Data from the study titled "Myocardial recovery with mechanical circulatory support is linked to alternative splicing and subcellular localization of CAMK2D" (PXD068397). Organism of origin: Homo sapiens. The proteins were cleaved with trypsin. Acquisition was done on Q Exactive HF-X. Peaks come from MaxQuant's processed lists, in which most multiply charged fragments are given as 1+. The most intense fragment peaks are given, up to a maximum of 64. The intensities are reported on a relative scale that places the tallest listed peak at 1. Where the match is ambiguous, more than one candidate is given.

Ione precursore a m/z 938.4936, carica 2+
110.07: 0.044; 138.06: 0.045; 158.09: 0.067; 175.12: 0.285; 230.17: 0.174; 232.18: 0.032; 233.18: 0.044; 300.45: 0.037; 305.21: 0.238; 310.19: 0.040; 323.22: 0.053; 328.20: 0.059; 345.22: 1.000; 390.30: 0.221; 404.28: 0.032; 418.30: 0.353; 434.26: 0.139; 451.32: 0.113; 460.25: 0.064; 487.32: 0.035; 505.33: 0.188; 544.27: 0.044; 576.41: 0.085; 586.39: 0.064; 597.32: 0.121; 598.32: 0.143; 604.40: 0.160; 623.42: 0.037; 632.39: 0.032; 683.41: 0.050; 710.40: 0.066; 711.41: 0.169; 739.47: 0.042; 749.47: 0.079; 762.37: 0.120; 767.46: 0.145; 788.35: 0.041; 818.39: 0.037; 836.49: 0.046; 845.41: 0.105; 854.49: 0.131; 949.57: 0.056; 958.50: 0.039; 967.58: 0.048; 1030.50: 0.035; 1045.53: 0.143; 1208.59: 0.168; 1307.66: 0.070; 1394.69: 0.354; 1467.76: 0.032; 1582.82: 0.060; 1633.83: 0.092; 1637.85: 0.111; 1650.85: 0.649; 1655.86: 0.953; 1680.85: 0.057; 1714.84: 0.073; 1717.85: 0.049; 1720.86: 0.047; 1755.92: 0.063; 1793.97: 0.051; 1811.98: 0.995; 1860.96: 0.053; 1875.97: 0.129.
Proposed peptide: (tmtpro)-ISVYSIM(ox)GGSTDGLR
Assignment confidence: 99%
Other candidates: nothing close
Modified residues: a TMTpro tag on the N-terminus and oxidation on M7 | Formula: C74[13C]7H135N19[15N]2O27S | Calculated mass: 1874.9733 Da | Explained intensity: 47% | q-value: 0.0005 | Protein match: Protein transport protein Sec31A (SEC31A, O94979) | Taxon: Homo sapiens | Measured neutral mass: 1874.973 Da
Peak labels: [(158.09, "y1-NH3"), (175.12, "y1"), (305.21, "tag ion"), (328.20, "y3-NH3"), (345.22, "y3"), (390.30, "a1"), (418.30, "b1"), (460.25, "y4"), (487.32, "b2-H2O"), (505.33, "b2"), (544.27, "y5-NH3"), (576.41, "a3"), (586.39, "b3-H2O"), (604.40, "b3"), (739.47, "a4"), (762.37, "y8"), (767.46, "b4"), (836.49, "b5-H2O"), (845.41, "y9-CH4SO"), (854.49, "b5"), (949.57, "b6-H2O"), (958.50, "y10-CH4SO"), (967.58, "b6"), (1045.53, "y11-CH4SO"), (1208.59, "y12-CH4SO"), (1307.66, "y13-CH4SO"), (1394.69, "y14-CH4SO"), (1467.76, "b12-CH4SO")]